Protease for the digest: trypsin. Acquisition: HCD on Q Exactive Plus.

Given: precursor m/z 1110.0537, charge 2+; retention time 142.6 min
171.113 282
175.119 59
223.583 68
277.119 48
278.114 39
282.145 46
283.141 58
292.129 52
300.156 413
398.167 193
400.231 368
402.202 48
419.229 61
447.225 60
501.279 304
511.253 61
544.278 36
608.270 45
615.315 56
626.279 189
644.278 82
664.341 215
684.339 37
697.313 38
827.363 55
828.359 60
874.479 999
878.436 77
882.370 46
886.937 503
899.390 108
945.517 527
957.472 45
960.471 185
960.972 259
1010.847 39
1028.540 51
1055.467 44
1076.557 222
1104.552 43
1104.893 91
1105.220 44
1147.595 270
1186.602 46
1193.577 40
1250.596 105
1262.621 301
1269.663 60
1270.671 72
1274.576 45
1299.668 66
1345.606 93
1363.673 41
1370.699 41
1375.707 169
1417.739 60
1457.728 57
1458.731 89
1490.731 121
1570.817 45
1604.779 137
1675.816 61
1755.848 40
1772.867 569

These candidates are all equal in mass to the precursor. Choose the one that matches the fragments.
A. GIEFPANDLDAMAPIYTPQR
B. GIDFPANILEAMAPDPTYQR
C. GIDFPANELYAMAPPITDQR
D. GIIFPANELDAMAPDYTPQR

Chosen: A (GIEFPANDLDAMAPIYTPQR).

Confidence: 90%
Matched peaks: 171.113 b2 | 175.119 y1 | 277.119 int EF | 282.145 b3-H2O | 283.141 int PAN | 300.156 b3 | 398.167 int PAND | 400.231 y3 | 419.229 a4 | 447.225 b4 | 501.279 y4 | 511.253 int PANDL | 544.278 b5 | 615.315 b6 | 626.279 int PANDLD | 664.341 y5 | 827.363 b8-NH3 | 874.479 y7 | 886.937 y16 2+ | 945.517 y8 | 957.472 b9 | 960.471 y17 2+ | 960.972 y17 2+ isotope | 1055.467 b10-NH3 | 1076.557 y9 | 1147.595 y10 | 1262.621 y11 | 1274.576 b12 | 1345.606 b13 | 1375.707 y12 | 1490.731 y13 | 1604.779 y14 | 1675.816 y15 | 1755.848 y16-NH3 | 1772.867 y16